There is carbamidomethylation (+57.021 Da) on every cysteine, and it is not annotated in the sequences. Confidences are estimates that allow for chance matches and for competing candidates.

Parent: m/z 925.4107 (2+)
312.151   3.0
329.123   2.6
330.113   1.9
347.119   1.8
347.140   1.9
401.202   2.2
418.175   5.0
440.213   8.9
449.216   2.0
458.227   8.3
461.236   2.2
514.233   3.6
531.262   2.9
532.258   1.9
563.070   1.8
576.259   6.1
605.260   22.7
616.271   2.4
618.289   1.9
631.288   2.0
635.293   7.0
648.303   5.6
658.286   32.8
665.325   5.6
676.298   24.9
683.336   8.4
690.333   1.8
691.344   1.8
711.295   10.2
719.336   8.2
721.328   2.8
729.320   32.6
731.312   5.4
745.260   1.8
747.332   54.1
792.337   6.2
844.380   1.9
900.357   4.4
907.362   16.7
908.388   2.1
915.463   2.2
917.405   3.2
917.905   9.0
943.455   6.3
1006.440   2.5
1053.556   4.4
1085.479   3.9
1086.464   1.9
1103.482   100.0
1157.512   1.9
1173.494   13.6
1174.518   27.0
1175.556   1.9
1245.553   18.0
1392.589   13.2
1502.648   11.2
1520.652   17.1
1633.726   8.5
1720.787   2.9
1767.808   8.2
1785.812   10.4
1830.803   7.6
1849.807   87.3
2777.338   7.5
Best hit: ESLQM[Oxidation]AAPVDDTDQEGK, near certain, 99%
Error: +1.1 ppm
Intensity explained: 82%
Bonds covered: 13 of 16
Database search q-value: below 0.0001
Measured neutral mass: 1848.807 Da
Residues the ladder does not order: Q14-K17
Ion assignments:
312.151: b3-H2O+
347.140: QM[Oxidation]A internal
418.175: QM[Oxidation]AA internal
440.213: b4-H2O+
458.227: b4+
461.236: y4+
576.259: y5+
605.260: b5+
648.303: a6+
658.286: b6-H2O+
676.298: b6+
683.336: b7-CH4SO+
719.336: a7+
729.320: b7-H2O+
747.332: b7+
792.337: y7+
844.380: b8+
907.362: y8+
915.463: a9+
943.455: b9+
1006.440: y9+
1085.479: y10-H2O+
1086.464: y10-NH3+
1103.482: y10+
1157.512: y11-NH3+
1173.494: b11+
1174.518: y11+
1245.553: y12+
1392.589: y13+
1502.648: y14-H2O+
1520.652: y14+
1633.726: y15+
1720.787: y16+
1849.807: precursor+

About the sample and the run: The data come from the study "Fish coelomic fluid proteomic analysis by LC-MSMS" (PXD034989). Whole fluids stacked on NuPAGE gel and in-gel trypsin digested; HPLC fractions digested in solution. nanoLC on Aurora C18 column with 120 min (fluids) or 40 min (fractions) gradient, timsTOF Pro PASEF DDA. The peptides result from digestion with trypsin. The experiment used timsTOF Pro as its mass spectrometer.